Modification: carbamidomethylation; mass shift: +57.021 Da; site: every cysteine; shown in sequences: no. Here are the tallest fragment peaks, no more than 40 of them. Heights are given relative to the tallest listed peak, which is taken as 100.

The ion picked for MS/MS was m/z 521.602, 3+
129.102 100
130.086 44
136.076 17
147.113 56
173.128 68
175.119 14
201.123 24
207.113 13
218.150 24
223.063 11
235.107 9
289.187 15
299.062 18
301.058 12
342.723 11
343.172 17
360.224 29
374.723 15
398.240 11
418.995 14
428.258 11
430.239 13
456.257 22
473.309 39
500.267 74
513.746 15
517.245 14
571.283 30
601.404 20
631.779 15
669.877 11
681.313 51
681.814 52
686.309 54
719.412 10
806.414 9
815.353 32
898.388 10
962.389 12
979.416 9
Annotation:
y1-H2O: 129.102
y1-NH3: 130.086
y1: 147.113
y2-NH3: 201.123
y2: 218.150
y3: 289.187
y7-CH4SO 2+: 342.723
b3: 343.172
y4: 360.224
y7 2+: 374.723
a4: 428.258
y8-H2O 2+: 430.239
b4: 456.257
y5: 473.309
prec-CH4SO 3+: 500.267
b5: 571.283
y6: 601.404
b6: 686.309
b7: 815.353
b8-CH4SO: 898.388
b8: 962.389
Hits: {"ARDIN(deam)DEM(ox)KIAAAK": "99%"}
Modifications: deamidation on N5 and oxidation on M8
Calculated mass: 1561.7770 Da
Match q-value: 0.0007
Protein's organism: Acetivibrio thermocellus
Observed mass: 1561.784 Da
Residues whose order the peaks leave open: A1-D3

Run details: Recorded for this sample: organism: SEM1b microbial consortium (Ruminiclostridium thermocellum, Coprothermobacter proteolyticus, Methanothermobacter thermautotrophicus and others); material: cells from culture; medium: spruce cellulose medium; time: 23 h. Protein cleavage by trypsin. For these measurements the instrument was Q Exactive and fragmentation was done by HCD.